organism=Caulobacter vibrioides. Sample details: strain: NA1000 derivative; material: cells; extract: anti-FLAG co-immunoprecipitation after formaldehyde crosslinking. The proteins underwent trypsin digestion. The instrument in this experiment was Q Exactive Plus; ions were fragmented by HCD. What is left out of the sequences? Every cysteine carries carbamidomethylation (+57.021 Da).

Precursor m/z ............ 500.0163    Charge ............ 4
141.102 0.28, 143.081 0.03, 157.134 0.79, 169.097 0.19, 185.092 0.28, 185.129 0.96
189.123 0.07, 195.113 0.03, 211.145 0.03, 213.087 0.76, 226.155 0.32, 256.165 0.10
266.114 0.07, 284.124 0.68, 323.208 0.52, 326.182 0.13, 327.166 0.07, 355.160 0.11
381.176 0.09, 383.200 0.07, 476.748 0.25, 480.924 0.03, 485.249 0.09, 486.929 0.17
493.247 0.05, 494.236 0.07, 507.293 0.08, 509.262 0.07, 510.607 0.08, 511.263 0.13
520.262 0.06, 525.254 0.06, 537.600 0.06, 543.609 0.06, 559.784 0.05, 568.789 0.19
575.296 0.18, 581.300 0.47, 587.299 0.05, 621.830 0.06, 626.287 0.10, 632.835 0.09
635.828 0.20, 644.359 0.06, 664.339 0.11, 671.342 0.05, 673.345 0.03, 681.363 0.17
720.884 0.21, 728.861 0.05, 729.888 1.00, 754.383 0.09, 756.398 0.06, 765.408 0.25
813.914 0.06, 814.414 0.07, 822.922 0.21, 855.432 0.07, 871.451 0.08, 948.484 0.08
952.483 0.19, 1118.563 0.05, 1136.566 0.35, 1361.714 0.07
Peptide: LAAPDAPPKPSPTKDQGHGL 99%
Elemental formula: C88H141N25O28 | Calculated monoisotopic mass: 1996.0378 Da | Intensity explained: 87% | Bond coverage: 17 of 19 | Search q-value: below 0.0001 | Taxon: Caulobacter vibrioides | Neutral mass: 1996.036 Da | Order not shown by the fragments: L1-A2, G19-L20
Matched peaks: 141.102 (int. AP-CO) | 143.081 (int. AA) | 157.134 (a2) | 169.097 (int. AP) | 185.092 (int. PS) | 185.129 (b2) | 189.123 (y2) | 195.113 (int. PP) | 213.087 (int. PD) | 226.155 (int. PK) | 256.165 (b3) | 284.124 (int. APD) | 323.208 (int. PPK) | 326.182 (y3) | 355.160 (int. AAPD) | 381.176 (int. PDAP) | 383.200 (y4) | 476.748 (y9^2) | 486.929 (y14^3) | 494.236 (y5-NH3) | 507.293 (int. PPKPS) | 510.607 (y15^3) | 511.263 (y5) | 520.262 (y10^2) | 559.784 (y11-H2O^2) | 568.789 (y11^2) | 581.300 (y17^3) | 626.287 (y6) | 632.835 (y12^2) | 681.363 (y13^2) | 720.884 (y14-H2O^2) | 729.888 (y14^2) | 754.383 (y7) | 756.398 (y15-H2O^2) | 765.408 (y15^2) | 813.914 (y16-H2O^2) | 814.414 (y16-NH3^2) | 822.922 (y16^2) | 855.432 (y8) | 871.451 (y17^2) | 952.483 (y9) | 1118.563 (y11-H2O) | 1136.566 (y11) | 1361.714 (y13)